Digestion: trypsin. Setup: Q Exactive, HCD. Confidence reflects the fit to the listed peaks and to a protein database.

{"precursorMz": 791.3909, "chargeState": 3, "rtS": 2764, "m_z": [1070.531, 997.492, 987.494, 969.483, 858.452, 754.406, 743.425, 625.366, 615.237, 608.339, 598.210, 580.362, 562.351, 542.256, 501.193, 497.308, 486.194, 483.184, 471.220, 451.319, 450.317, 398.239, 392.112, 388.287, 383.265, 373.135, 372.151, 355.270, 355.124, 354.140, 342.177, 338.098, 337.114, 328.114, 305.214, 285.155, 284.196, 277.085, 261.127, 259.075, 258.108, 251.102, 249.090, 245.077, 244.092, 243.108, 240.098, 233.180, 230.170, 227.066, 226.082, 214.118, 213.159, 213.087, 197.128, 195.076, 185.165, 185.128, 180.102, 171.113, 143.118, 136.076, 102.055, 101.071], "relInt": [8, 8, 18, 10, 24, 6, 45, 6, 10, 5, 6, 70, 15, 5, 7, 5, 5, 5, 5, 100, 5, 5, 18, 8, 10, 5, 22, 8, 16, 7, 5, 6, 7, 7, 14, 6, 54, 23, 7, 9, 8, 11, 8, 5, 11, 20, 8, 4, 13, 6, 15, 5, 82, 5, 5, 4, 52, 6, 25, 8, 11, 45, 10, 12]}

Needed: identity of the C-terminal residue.
Lysine [K].

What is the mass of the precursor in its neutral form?
The neutral mass is 2371.151 Da, from (m/z − 1.00728) × 3.

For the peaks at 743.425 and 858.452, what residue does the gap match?
Gap of 115.027 observed, consistent with residue mass 115.027 for aspartate (D).

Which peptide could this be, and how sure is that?
VLAVNQENEQLM[+15.9949]EDYEK[+304.2071] - 99%

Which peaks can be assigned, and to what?
101.071 is imm(Q), 102.055 is imm(E), 136.076 is imm(Y), 143.118 is internal AV-28, 171.113 is internal AV, 185.128 is internal LA, 185.165 is a2, 213.159 is b2, 214.118 is internal VN, 226.082 is internal EN-18, 227.066 is internal ED-18, 240.098 is internal QE-18, 243.108 is internal NQ, 244.092 is internal EN, 245.077 is internal ED, 249.090 is internal M[+15.9949]E-28, 258.108 is internal QE, 259.075 is internal M[+15.9949]E-18, 261.127 is internal LM[+15.9949], 277.085 is internal M[+15.9949]E, 284.196 is b3, 285.155 is internal AVN, 305.214 is whole tag, 342.177 is internal VNQ, 354.140 is internal NQE-18, 355.124 is internal ENE-18, 355.270 is a4, 372.151 is internal NQE, 373.135 is internal ENE, 383.265 is b4, 392.112 is internal M[+15.9949]ED, 398.239 is internal LAVN, 451.319 is y1, 471.220 is internal VNQE, 486.194 is internal NQEN, 497.308 is b5, 501.193 is internal QENE, 562.351 is y2-18, 580.362 is y2, 608.339 is b6-17, 625.366 is b6, 743.425 is y3, 754.406 is b7, 858.452 is y4, 969.483 is y5-18, 987.494 is y5, 997.492 is b9, 1070.531 is y6-64

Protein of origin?
Alpha-actinin-1 (ACTN1, P12814), residues 265 to 281.

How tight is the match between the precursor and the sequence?
Calc. m/z 791.3919, error -1.2 ppm.